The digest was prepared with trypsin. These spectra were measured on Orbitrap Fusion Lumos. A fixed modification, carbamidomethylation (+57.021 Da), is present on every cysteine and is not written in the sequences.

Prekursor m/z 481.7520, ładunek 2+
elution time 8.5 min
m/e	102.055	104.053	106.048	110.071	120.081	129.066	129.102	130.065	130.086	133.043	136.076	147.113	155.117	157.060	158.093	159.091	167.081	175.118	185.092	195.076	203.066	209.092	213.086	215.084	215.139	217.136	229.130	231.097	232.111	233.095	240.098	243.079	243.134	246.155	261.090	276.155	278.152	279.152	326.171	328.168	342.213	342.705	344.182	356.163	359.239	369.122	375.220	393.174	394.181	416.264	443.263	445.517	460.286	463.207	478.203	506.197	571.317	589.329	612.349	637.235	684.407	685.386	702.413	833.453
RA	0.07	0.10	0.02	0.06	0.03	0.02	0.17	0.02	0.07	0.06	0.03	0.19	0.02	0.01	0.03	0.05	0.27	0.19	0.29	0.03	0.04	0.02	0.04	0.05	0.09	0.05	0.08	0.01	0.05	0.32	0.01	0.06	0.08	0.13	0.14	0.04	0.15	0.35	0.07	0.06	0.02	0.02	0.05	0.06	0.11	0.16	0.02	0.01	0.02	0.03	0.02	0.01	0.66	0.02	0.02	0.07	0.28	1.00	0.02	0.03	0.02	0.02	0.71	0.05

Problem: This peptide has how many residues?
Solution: A total of 8 residues.

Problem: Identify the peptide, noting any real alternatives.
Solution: EMIETLAR - 99%

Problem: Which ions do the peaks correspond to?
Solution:
102.055	a1
104.053	immonium M
158.093	y1-NH3
175.118	y1
213.086	internal ET-H2O
215.139	internal TL
229.130	y2-NH3
231.097	internal ET
233.095	a2
243.079	b2-H2O
243.134	internal IE
246.155	y2
261.090	b2
326.171	internal IET-H2O
342.213	y3-NH3
342.705	y6-H2O^2+
344.182	internal IET
356.163	b3-H2O
359.239	y3
443.263	y4-NH3
460.286	y4
571.317	y5-H2O
589.329	y5
684.407	y6-H2O
685.386	y6-NH3
702.413	y6
833.453	y7